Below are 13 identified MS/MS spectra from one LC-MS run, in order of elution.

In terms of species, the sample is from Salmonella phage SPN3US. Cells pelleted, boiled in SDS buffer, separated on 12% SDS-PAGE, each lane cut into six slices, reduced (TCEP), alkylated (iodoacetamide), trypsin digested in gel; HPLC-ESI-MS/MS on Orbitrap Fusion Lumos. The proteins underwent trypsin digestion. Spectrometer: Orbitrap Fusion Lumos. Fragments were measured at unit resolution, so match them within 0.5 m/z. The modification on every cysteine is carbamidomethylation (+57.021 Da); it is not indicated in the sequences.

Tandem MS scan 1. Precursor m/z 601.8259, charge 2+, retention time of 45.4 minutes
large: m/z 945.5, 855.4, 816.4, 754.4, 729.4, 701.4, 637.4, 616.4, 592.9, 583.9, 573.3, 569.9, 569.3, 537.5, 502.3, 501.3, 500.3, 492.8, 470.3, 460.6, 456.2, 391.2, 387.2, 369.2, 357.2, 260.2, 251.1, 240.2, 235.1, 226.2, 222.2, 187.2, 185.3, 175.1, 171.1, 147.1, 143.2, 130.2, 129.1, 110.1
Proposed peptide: EKESLPQMLK [99%]
Molecular formula: C52H91N13O17S
Ions assigned: {"y1-H2O": 129.1, "y1": 147.1, "b2-H2O": 240.2, "y2": 260.2, "b3-H2O": 369.2, "b3": 387.2, "y3": 391.2, "b4-H2O": 456.2, "y4-H2O": 501.3, "y4-NH3": 502.3, "y9^2": 537.5, "b5-H2O": 569.3, "prec-H2O^2": 592.9, "y5": 616.4, "y6": 729.4, "y7": 816.4, "y8": 945.5}

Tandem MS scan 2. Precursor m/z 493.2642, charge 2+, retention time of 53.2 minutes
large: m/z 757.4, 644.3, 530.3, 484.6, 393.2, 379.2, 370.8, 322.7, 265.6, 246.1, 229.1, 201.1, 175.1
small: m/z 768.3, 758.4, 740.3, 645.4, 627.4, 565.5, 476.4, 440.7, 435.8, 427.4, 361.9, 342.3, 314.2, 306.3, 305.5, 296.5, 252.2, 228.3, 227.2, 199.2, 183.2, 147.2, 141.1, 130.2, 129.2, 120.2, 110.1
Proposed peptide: DILNHFAR [99%]
Molecular formula: C44H68N14O12
Ions assigned: {"immonium H": 110.1, "immonium F": 120.2, "y1": 175.1, "a2": 201.1, "b2": 229.1, "y2": 246.1, "y4^2": 265.6, "a3": 314.2, "y5^2": 322.7, "b3": 342.3, "y6^2": 379.2, "y3": 393.2, "y7^2": 435.8, "prec-H2O^2": 484.6, "y4": 530.3, "y5-NH3": 627.4, "y5": 644.3, "y5+i": 645.4, "b6": 740.3, "y6": 757.4, "y6+i": 758.4}

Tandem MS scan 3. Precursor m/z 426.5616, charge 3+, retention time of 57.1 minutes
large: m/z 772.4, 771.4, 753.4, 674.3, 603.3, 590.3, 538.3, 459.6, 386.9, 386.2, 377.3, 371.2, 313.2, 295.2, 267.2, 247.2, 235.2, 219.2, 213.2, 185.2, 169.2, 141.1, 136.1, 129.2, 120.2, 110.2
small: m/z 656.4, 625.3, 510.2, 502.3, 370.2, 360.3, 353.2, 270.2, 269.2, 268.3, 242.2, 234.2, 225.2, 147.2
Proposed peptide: IVFFPATMHSK [99%]
Molecular formula: C61H92N14O14S
Source protein: Putative virion structural protein 14 (SPN3US_0147, G5DEP0)
Ions assigned: {"immonium H": 110.2, "immonium F": 120.2, "y1": 147.2, "a2": 185.2, "b2": 213.2, "y2": 234.2, "y3-H2O": 353.2, "b3": 360.3, "y3": 371.2, "y7-H2O^2": 377.3, "y7^2": 386.2, "y4": 502.3, "y5": 603.3, "y6-H2O": 656.4, "y6": 674.3, "y7-H2O": 753.4, "y7": 771.4, "y7+i": 772.4}

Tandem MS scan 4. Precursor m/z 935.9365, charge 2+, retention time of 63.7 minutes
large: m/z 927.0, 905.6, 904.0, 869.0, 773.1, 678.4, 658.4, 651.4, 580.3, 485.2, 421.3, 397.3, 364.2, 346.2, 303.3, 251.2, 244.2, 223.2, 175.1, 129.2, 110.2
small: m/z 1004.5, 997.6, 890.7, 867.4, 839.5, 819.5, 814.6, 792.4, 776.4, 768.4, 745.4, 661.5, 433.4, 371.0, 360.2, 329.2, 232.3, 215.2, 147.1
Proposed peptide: HLISEATDYVAADYM(+15.99)R [90%]
Molecular formula: C81H123N21O28S
Ions assigned: {"y1": 175.1, "a2": 223.2, "b2": 251.2, "b3-H2O": 346.2, "b3": 364.2, "b4-H2O": 433.4, "y3": 485.2, "b5": 580.3, "b6": 651.4, "y13-H2O^2": 745.4, "a8": 839.5, "b8": 867.4, "prec-H2O^2": 927.0, "y8": 1004.5}

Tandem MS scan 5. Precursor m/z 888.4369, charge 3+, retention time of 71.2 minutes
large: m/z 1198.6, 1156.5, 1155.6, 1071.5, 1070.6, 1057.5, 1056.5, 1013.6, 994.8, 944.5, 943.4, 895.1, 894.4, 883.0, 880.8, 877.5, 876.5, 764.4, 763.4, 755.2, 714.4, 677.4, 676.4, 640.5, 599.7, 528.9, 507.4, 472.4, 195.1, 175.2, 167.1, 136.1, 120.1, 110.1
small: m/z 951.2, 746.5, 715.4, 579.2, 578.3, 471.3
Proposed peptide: ARNEQDGGDLVYFQGHISPGIYAR [99%]
Molecular formula: C117H175N35O37
Ions assigned: {"immonium H": 110.1, "immonium F": 120.1, "immonium Y": 136.1, "y1": 175.2, "b4": 471.3, "b9^2": 472.4, "y9^2": 507.4, "b10^2": 528.9, "b11^2": 578.3, "y6": 676.4, "y6+i": 677.4, "b6": 714.4, "b6+i": 715.4, "y13^2": 755.2, "y7": 763.4, "y7+i": 764.4, "y8": 876.5, "y8+i": 877.5, "b16^2": 894.4, "b9": 943.4, "b9+i": 944.5, "b17^2": 951.2, "b18^2": 994.8, "y9": 1013.6, "b10": 1056.5, "b10+i": 1057.5, "y10": 1070.6, "b11": 1155.6, "b11+i": 1156.5, "y11": 1198.6}

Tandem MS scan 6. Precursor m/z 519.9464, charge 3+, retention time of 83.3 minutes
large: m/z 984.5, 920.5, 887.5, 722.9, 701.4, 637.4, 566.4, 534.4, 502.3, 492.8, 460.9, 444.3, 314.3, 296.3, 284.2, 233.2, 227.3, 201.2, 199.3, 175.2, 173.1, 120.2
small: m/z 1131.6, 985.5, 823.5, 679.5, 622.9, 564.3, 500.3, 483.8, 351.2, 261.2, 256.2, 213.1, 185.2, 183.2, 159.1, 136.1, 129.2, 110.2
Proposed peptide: ISLLFPWHM(+15.99)LER [99%]
Molecular formula: C74H112N18O17S
Ions assigned: {"immonium H": 110.2, "immonium F": 120.2, "immonium W": 159.1, "a2": 173.1, "y1": 175.2, "b2-H2O": 183.2, "b2": 201.2, "b3-H2O": 296.3, "b3": 314.3, "y5^2": 351.2, "y6^2": 444.3, "y7-H2O^2": 483.8, "y7^2": 492.8, "y4": 564.3, "y8^2": 566.4, "y9^2": 622.9, "y10^2": 679.5, "y5": 701.4, "y11^2": 722.9, "y6": 887.5, "y7": 984.5, "y7+i": 985.5, "y8": 1131.6}

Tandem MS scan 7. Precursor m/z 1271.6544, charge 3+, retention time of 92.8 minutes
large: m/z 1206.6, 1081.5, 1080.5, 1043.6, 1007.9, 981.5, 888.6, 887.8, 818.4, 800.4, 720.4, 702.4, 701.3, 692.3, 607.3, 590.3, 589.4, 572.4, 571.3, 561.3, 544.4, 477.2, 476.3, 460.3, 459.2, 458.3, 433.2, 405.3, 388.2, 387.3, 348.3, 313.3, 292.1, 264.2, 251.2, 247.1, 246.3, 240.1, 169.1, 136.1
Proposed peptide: QYIAIMPGDYQGTVYVPAAPGSLTLYGTGEKPIDVK [90%]
Molecular formula: C175H270N40O53S
Ions assigned: {"immonium Y": 136.1, "y2": 246.3, "a2": 264.2, "b2": 292.1, "b3-H2O": 387.3, "b3-NH3": 388.2, "b3": 405.3, "b4-H2O": 458.3, "b4-NH3": 459.2, "b4-NH3+i": 460.3, "b4": 476.3, "b4+i": 477.2, "y5": 571.3, "b5": 589.4, "b5+i": 590.3, "a6": 692.3, "b6": 720.4, "b7-NH3": 800.4, "y26^3 or y17^2": 887.8, "y20^2": 1007.9, "y10": 1043.6, "y11": 1206.6}

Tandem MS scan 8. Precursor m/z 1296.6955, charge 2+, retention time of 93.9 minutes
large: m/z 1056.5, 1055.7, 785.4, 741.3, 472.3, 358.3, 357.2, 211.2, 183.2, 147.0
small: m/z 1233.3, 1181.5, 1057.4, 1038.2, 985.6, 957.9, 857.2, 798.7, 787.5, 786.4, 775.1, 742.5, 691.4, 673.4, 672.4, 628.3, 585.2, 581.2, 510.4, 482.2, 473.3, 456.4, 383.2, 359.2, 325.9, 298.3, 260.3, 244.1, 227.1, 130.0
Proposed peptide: ERNVLESGVAPEVLAAGDISIDPLK [90%]
Molecular formula: C113H190N30O39
Source protein: Uncharacterized protein (SPN3US_0127, G5DEM0)
Ions assigned: {"y1-NH3": 130.0, "y1": 147.0, "y2": 260.3, "y3": 357.2, "y3+i": 358.3, "b3-NH3": 383.2, "y4": 472.3, "y4+i": 473.3, "b4-NH3": 482.2, "y5": 585.2, "y6": 672.4, "b6": 741.3, "y7": 785.4, "y7+i": 786.4, "b10": 1055.7}

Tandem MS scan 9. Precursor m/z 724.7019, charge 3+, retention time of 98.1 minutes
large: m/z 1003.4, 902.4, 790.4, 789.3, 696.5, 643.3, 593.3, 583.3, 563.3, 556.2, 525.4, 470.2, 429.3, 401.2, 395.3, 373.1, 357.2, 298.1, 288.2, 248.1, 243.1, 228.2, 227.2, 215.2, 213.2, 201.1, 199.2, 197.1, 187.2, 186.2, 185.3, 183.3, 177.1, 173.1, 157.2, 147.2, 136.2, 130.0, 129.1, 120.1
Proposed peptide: DGDISILELNVTLPEAEESK [90%]
Molecular formula: C93H154N22O37
Ions assigned: {"y1-H2O": 129.1, "y1-NH3": 130.0, "y1": 147.2, "b2": 173.1, "b3": 288.2, "y7^2": 395.3, "b4": 401.2, "b5-H2O": 470.2, "y5": 563.3, "b6-H2O": 583.3, "b7-H2O": 696.5, "y7": 789.3, "y7+i": 790.4, "y8": 902.4, "y9": 1003.4}

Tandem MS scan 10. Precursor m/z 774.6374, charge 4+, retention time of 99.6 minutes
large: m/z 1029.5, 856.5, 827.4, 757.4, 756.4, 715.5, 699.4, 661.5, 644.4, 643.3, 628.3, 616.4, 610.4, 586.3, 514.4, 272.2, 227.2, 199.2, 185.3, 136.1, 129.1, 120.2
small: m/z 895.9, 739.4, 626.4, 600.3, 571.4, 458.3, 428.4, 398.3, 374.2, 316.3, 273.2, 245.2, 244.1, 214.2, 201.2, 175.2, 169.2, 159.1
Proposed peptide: EYITHLVQSAYYDTEKDIVQLQADPR [90%]
Molecular formula: C138H211N35O46
Ions assigned: {"immonium Y": 136.1, "y1": 175.2, "y2": 272.2, "y4": 458.3, "y5": 586.3, "b5-H2O": 626.4, "b5": 644.4, "y6": 699.4, "b6-H2O": 739.4, "y7": 827.4, "b7": 856.5, "y15^2": 895.9, "b17^2": 1029.5}

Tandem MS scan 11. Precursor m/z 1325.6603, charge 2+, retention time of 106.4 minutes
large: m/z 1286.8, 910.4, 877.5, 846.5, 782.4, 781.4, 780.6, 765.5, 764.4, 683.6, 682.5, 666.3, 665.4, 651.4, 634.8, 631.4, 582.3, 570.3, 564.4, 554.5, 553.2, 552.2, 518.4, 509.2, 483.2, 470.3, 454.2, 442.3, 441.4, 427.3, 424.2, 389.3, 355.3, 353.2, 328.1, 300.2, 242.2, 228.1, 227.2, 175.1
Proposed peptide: QLQAEIVVSLVDSQTEGAM(+15.99)APYER [90%]
Molecular formula: C113H184N30O41S
Source protein: Uncharacterized protein (SPN3US_0022, G5DEB5)
Ions assigned: {"y1": 175.1, "b2": 242.2, "b3-NH3": 353.2, "b4": 441.4, "y4": 564.4, "b5": 570.3, "b6-H2O": 665.4, "b6": 683.6, "b7-H2O or y6-H2O": 764.4, "y6": 782.4, "y8": 910.4}

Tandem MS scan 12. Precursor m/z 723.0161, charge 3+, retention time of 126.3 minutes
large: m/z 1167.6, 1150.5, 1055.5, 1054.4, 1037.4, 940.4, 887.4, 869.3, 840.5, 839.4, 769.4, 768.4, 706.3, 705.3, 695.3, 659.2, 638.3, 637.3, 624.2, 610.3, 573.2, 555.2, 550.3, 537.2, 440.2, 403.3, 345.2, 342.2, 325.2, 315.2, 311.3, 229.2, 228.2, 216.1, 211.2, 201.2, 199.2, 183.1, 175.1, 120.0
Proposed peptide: EVNDDLNSIINTAMSFVER [99%]
Molecular formula: C91H147N25O34S
Source protein: Uncharacterized protein (SPN3US_0013, G5DEA6)
Ions assigned: {"immonium F": 120.0, "y1": 175.1, "a2": 201.2, "b2": 229.2, "a3": 315.2, "b3-H2O": 325.2, "y3": 403.3, "b4-H2O": 440.2, "y4": 550.3, "b5-H2O": 555.2, "b5": 573.2, "y5": 637.3, "y5+i": 638.3, "y6": 768.4, "y6+i": 769.4, "y7": 839.4, "y7+i": 840.5, "b8-H2O": 869.3, "b8": 887.4, "y8": 940.4, "y9": 1054.4, "y9+i": 1055.5, "y10-NH3": 1150.5, "y10": 1167.6}

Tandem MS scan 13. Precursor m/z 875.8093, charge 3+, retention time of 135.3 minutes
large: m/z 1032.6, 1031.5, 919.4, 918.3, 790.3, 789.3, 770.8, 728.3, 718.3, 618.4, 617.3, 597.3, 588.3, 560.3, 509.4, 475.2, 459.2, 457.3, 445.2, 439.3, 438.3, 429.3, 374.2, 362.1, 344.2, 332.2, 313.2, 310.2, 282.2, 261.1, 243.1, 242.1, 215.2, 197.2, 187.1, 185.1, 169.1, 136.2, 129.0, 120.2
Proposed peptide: METLIVSALQPVIQALEATGDINAK [99%]
Molecular formula: C115H197N29O38S
Ions assigned: {"y1-H2O": 129.0, "b2": 261.1, "y3": 332.2, "b3": 362.1, "y4": 445.2, "b4": 475.2, "y5": 560.3, "b5": 588.3, "y6": 617.3, "y7": 718.3, "y15^2": 770.8, "y8": 789.3, "y9": 918.3, "y10": 1031.5}